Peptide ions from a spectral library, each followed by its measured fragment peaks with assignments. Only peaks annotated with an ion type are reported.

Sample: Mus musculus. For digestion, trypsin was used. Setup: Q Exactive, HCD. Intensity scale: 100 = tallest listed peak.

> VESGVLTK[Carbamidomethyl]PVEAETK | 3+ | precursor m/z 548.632
129.102 [100] y1-H2O, 130.086 [31] y1-NH3, 145.060 [7] int. SG, 147.112 [35] y1, 169.133 [23] int. PV-CO
187.144 [8] int. LT-CO, 189.086 [14] int. ES-CO, 197.128 [13] int. PV, 201.123 [78] a2, 215.138 [11] int. LT
217.081 [11] int. ES, 226.118 [11] int. SGV-H2O, 229.117 [52] b2, 230.149 [19] y2-H2O, 244.128 [20] int. SGV
248.160 [45] y2, 326.170 [8] int. PVE, 355.161 [9] b4-H2O, 373.170 [7] b4, 387.204 [10] y7++
448.240 [15] y4, 526.250 [12] int. PVEAE, 559.273 [12] y5-H2O, 577.280 [23] y5, 586.827 [11] y10++
708.389 [19] y13++, 773.401 [67] y7, 958.517 [14] y8, 1059.566 [18] y9, 1172.654 [8] y10
How sure: probable, 90%

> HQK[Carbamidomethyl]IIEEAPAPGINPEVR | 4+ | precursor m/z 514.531
155.081 [28] int. PG, 169.097 [16] int. AP, 175.118 [31] y1, 226.118 [7] int. APG, 227.102 [10] int. PE
250.645 [15] y4++, 257.160 [9] y2-NH3, 266.124 [8] b2, 274.186 [47] y2, 323.171 [17] int. PAPG
382.207 [11] int. PGIN, 385.218 [10] y3-H2O, 403.228 [10] y3, 403.728 [10] b6++, 441.246 [10] y8++
451.240 [8] b3, 468.250 [20] b7++, 494.763 [11] b8-H2O++, 495.256 [8] b8-NH3++, 500.282 [100] y4
503.769 [55] b8++, 552.296 [18] b9++, 564.324 [13] b4, 587.812 [22] b10++, 597.297 [12] y5-NH3
614.325 [60] y5, 677.407 [9] b5, 784.429 [23] y7, 881.484 [12] y8, 935.495 [13] b7
1006.530 [41] b8, 1174.620 [11] b10
How sure: probable, 85%